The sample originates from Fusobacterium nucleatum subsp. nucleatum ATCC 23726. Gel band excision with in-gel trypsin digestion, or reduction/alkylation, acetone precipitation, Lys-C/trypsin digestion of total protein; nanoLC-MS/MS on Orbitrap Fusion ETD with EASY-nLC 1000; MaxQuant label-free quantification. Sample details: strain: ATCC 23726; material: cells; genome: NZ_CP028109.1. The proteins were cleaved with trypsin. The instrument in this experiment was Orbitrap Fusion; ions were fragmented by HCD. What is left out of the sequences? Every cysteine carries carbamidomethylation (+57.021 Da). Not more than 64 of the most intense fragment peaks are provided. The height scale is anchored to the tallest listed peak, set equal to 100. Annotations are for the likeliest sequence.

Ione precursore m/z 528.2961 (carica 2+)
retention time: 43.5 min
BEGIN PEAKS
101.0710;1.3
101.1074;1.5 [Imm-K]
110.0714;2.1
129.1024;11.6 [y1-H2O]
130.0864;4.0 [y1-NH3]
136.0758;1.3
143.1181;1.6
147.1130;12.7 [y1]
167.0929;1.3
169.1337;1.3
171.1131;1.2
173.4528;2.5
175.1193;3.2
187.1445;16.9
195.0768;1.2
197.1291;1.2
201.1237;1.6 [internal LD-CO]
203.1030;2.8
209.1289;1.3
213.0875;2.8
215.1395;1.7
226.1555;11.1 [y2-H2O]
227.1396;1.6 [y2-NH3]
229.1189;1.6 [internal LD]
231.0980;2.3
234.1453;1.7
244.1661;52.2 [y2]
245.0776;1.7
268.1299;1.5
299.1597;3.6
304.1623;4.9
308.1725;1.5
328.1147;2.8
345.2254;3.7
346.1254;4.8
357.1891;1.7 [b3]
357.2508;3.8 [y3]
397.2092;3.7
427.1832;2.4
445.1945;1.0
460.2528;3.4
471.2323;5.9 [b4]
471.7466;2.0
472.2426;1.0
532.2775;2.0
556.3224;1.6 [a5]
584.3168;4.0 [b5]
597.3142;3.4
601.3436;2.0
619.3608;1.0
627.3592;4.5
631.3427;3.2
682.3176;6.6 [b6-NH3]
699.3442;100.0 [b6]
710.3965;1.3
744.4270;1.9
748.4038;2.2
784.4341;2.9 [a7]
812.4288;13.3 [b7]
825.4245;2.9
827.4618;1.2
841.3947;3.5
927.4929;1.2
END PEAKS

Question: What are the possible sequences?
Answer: RAENLDIPK (0.99)

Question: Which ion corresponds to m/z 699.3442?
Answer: Ion: b6. m/z: 699.3442. Corresponds to the first 6 residues (RAENLD), charge 1+.